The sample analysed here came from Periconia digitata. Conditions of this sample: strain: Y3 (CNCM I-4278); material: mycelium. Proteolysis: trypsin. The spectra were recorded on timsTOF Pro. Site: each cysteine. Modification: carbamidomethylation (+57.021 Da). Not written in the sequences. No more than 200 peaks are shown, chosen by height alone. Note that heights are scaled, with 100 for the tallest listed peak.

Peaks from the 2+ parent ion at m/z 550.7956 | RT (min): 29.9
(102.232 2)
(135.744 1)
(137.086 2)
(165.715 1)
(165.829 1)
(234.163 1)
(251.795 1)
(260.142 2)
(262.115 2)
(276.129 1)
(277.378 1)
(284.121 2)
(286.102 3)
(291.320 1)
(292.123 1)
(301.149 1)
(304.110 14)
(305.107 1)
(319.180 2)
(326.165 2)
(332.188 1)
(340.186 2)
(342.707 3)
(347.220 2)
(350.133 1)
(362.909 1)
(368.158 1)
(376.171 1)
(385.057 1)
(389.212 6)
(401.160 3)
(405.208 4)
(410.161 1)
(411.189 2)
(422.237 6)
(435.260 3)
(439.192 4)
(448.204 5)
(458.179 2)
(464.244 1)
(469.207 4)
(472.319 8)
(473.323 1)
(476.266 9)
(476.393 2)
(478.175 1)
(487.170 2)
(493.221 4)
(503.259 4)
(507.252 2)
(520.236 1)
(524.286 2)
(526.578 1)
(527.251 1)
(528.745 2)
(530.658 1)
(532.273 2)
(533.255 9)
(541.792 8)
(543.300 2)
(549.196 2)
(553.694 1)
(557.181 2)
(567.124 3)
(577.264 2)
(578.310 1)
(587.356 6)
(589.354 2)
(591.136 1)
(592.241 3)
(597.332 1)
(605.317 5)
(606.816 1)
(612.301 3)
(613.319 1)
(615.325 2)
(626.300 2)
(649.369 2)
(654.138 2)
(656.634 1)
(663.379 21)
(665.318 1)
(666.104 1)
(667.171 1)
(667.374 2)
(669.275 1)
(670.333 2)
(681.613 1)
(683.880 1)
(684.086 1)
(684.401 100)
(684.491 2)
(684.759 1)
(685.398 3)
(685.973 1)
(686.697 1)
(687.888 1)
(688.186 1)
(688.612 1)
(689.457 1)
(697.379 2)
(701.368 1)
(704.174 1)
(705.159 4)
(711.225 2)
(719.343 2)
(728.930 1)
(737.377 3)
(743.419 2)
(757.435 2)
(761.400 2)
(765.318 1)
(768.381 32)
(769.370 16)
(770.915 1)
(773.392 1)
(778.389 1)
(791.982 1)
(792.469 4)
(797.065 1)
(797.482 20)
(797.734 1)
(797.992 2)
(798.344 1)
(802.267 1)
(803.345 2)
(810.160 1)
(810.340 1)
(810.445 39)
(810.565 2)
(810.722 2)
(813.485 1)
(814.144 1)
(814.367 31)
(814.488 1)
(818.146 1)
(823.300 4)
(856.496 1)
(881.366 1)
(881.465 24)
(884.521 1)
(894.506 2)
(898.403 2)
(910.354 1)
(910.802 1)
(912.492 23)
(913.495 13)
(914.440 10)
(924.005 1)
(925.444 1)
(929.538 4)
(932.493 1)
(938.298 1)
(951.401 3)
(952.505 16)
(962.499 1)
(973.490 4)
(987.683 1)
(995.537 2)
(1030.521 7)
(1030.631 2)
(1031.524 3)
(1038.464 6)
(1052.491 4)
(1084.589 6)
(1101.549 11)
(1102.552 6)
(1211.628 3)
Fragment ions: 286.102 b3-18, 304.110 b3, 342.707 y6^2+, 472.319 y4, 473.323 y4 isotope, 541.792 precursor-18^2+, 587.356 y5, 667.374 y6-17, 684.401 y6, 685.398 y6 isotope, 797.482 y7, 894.506 y8-18, 912.492 y8, 913.495 y8 isotope, 995.537 y9-18
Match: STDLPDLIAR (confidence 90%)
Elemental formula: C47H81N13O17
Calculated monoisotopic mass: 1099.5873 Da
Precursor mass error: -9.7 ppm
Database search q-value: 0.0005